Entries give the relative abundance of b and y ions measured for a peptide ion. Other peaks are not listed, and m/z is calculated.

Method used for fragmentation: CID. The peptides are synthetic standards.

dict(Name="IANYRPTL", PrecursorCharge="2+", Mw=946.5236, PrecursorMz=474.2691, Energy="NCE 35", peaks=[
    (185.128,240,"b2"),
    (233.150,80,"y2"),
    (243.655,20,"y4 2+"),
    (299.171,60,"b3"),
    (325.187,30,"y5 2+"),
    (330.202,120,"y3"),
    (358.198,30,"b6 2+"),
    (382.208,100,"y6 2+"),
    (408.722,999,"b7 2+"),
    (417.727,260,"y7 2+"),
    (462.235,100,"b4"),
    (486.303,140,"y4"),
    (618.336,140,"b5"),
    (649.367,160,"y5"),
    (715.389,90,"b6"),
    (763.410,849,"y6"),
    (816.436,260,"b7"),
    (834.447,120,"y7")
])

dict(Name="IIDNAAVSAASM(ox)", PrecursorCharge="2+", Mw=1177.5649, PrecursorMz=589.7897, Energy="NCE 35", peaks=[
    (253.085,70,"y2"),
    (324.122,50,"y3"),
    (342.202,10,"b3"),
    (395.159,60,"y4"),
    (456.245,20,"b4"),
    (482.192,999,"y5"),
    (527.282,60,"b5"),
    (581.260,160,"y6"),
    (598.320,40,"b6"),
    (652.297,60,"y7"),
    (697.388,729,"b7"),
    (723.334,10,"y8"),
    (784.420,50,"b8"),
    (837.377,20,"y9"),
    (855.457,50,"b9"),
    (926.494,60,"b10"),
    (1013.526,40,"b11")
])

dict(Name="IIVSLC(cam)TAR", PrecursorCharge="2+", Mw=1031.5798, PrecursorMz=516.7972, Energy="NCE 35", peaks=[
    (175.119,60,"y1"),
    (227.175,310,"b2"),
    (246.156,30,"y2"),
    (326.244,90,"b3"),
    (347.204,90,"y3"),
    (403.713,130,"y7 2+"),
    (413.276,60,"b4"),
    (460.255,80,"y8 2+"),
    (507.234,659,"y4"),
    (526.360,50,"b5"),
    (620.318,80,"y5"),
    (686.391,70,"b6"),
    (707.350,360,"y6"),
    (787.438,20,"b7"),
    (806.419,999,"y7"),
    (858.475,30,"b8"),
    (919.503,20,"y8")
])

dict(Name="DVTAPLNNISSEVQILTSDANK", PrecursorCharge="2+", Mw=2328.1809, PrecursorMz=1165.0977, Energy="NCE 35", peaks=[
    (387.187,22,"b4"),
    (447.220,44,"y4"),
    (534.252,111,"y5"),
    (609.322,22,"y11 2+"),
    (635.299,278,"y6"),
    (696.354,44,"y13 2+"),
    (748.384,555,"y7"),
    (825.410,122,"b8"),
    (861.468,211,"y8"),
    (923.481,22,"y17 2+"),
    (938.494,144,"b9"),
    (972.008,999,"y18 2+"),
    (989.526,377,"y9"),
    (1007.526,289,"y19 2+"),
    (1025.526,22,"b10"),
    (1058.050,244,"y20 2+"),
    (1088.595,200,"y10"),
    (1107.584,89,"y21 2+"),
    (1112.558,44,"b11"),
    (1217.637,133,"y11"),
    (1241.601,89,"b12"),
    (1304.669,155,"y12"),
    (1340.669,44,"b13"),
    (1391.701,566,"y13"),
    (1504.785,166,"y14"),
    (1581.812,355,"b15"),
    (1618.828,200,"y15"),
    (1694.896,122,"b16"),
    (1732.871,189,"y16"),
    (1795.944,100,"b17"),
    (1943.008,78,"y18")
])

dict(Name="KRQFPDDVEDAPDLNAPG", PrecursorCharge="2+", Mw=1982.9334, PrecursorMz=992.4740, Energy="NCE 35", peaks=[
    (471.256,20,"y5"),
    (560.330,30,"b4"),
    (651.310,10,"b11 2+"),
    (683.336,90,"y7"),
    (699.836,20,"b12 2+"),
    (754.373,170,"y8"),
    (757.350,70,"b13 2+"),
    (772.410,160,"b6"),
    (813.892,60,"b14 2+"),
    (869.400,30,"y9"),
    (870.913,140,"b15 2+"),
    (887.437,230,"b7"),
    (906.432,999,"b16 2+"),
    (928.427,140,"y17 2+"),
    (954.958,60,"b17 2+"),
    (1097.511,60,"y11"),
    (1115.548,70,"b9"),
    (1212.538,30,"y12"),
    (1230.575,410,"b10"),
    (1301.612,210,"b11"),
    (1327.565,10,"y13"),
    (1424.618,20,"y14"),
    (1513.692,110,"b13"),
    (1626.776,20,"b14"),
    (1811.856,20,"b16")
])